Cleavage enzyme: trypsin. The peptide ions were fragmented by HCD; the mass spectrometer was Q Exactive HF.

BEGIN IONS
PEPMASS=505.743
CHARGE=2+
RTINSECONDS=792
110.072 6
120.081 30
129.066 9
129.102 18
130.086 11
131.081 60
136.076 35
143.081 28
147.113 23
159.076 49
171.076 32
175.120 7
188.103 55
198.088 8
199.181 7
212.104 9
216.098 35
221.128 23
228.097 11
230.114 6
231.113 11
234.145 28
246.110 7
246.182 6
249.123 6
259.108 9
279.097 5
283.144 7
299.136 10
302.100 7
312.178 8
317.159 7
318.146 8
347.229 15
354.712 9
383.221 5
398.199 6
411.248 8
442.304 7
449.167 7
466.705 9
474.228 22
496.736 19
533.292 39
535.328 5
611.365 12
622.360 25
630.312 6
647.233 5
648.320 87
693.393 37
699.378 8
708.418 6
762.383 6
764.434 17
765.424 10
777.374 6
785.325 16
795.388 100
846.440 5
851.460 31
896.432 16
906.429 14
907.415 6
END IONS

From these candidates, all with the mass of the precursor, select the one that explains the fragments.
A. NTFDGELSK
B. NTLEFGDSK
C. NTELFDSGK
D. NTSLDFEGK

A

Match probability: 0.99
Explained peaks:
ion	m/z
y1	147.113
y2	234.145
y3	347.229
y5	533.292
y6	648.320
y7	795.388
y7 2+	398.199
y8	896.432
b2	216.098
y1-H2O	129.102
y1-NH3	130.086
y6-H2O	630.312
y7-H2O	777.374
b2-H2O	198.088
b6-NH3	647.233
a2	188.103
prec-H2O 2+	496.736
TF-CO internal	221.128
TF-H2O internal	231.113
TF internal	249.123
DGE internal	302.100
FDGE internal	449.167
imm. F	120.081
Looks chimeric with: SASAASAAFVK/2 at m/z 505.27, with b2 159.076, b3 246.110, y2 246.182, y6 622.360, y7 693.393, y8 764.434, y9 851.460